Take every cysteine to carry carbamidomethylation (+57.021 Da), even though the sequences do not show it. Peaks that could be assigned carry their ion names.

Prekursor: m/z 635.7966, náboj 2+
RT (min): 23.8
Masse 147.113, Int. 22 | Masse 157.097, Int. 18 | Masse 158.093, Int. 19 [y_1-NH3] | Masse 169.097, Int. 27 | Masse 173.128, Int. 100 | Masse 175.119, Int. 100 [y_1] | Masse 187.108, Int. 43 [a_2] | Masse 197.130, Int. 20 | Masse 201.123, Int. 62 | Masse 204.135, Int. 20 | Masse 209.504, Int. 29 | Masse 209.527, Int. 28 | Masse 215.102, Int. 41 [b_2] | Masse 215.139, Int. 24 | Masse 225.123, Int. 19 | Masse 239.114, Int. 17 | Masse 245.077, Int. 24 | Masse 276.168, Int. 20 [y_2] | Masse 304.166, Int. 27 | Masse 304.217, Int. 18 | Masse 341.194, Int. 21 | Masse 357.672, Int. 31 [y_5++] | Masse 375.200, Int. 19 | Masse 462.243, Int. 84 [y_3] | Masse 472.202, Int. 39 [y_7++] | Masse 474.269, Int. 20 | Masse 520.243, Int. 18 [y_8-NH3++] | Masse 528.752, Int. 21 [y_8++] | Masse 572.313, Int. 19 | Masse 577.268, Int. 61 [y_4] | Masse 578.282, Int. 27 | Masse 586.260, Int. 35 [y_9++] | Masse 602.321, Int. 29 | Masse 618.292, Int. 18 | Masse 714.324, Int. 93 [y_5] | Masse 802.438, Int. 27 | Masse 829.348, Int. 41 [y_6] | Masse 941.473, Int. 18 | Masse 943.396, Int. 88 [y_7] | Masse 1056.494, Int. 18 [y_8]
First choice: VDINDHDWTR
Confidence: 0.99
Precursor error: +3.8 ppm; Bond coverage: 9 of 9; Residues the ladder does not order: none

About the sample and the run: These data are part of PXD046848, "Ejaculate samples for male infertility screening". Source species: Homo sapiens. The sample: material: whole ejaculate; clinical group: healthy normozoospermic fertile. Enzyme used for proteolysis: trypsin. The peptides were measured on Q Exactive HF.